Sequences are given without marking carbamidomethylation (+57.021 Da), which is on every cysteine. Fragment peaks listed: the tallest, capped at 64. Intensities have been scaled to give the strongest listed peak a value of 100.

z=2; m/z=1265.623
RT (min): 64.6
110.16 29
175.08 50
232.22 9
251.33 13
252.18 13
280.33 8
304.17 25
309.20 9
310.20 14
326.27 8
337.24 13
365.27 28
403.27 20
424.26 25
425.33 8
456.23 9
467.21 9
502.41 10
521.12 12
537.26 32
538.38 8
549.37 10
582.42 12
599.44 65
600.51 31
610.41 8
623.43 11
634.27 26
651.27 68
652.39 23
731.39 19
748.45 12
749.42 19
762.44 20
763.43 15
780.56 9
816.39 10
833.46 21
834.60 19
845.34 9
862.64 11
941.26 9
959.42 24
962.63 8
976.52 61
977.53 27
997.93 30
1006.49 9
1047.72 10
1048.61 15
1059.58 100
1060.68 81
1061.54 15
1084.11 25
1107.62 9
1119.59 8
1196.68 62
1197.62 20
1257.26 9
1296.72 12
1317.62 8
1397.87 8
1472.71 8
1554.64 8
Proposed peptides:
- INHGDNPLDASTVHPEAYPVVER (0.99)
PTMs: none; Intensity explained: 71%; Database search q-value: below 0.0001; Neutral mass: 2529.231 Da; Residues the ladder does not order: I1-H3, G4-D5, L8-D9, A10-V13
Matched peaks:
110.16 29 = Imm-H
175.08 50 = y1
232.22 9 = ?
251.33 13 = ?
252.18 13 = ?
280.33 8 = ?
304.17 25 = y2
309.20 9 = ?
310.20 14 = ?
326.27 8 = ?
337.24 13 = a3
365.27 28 = b3
403.27 20 = y3
424.26 25 = ?
425.33 8 = ?
456.23 9 = ?
467.21 9 = ?
502.41 10 = y4
521.12 12 = ?
537.26 32 = b5
538.38 8 = b5 13C
549.37 10 = ?
582.42 12 = y5-17
599.44 65 = y5
600.51 31 = y5 13C
610.41 8 = ?
623.43 11 = ?
634.27 26 = b6-17
651.27 68 = b6
652.39 23 = b6 13C
731.39 19 = b7-17
748.45 12 = b7
749.42 19 = ?
762.44 20 = y6
763.43 15 = ?
780.56 9 = ?
816.39 10 = y7-17
833.46 21 = y7
834.60 19 = ?
845.34 9 = ?
862.64 11 = ?
941.26 9 = ?
959.42 24 = b9-17
962.63 8 = y8
976.52 61 = b9
977.53 27 = b9 13C
997.93 30 = y18^2+
1006.49 9 = ?
1047.72 10 = ?
1048.61 15 = ?
1059.58 100 = y9
1060.68 81 = y9 13C
1061.54 15 = ?
1084.11 25 = ?
1107.62 9 = ?
1119.59 8 = ?
1196.68 62 = y10
1197.62 20 = y10 13C
1257.26 9 = ?
1296.72 12 = ?
1317.62 8 = b13-17
1397.87 8 = ?
1472.71 8 = ?
1554.64 8 = ?

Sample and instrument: Taxon: Salmonella phage SPN3US. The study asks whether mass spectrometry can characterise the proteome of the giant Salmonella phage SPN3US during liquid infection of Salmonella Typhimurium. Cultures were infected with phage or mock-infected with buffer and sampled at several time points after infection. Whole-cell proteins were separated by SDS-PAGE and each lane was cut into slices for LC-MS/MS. Recorded for this sample: material: cells; medium: M9CA medium with glucose. Proteins were proteolysed with trypsin. Instrument of acquisition: Orbitrap Fusion Lumos. Fragment masses are of low resolution, good to about 0.5 m/z.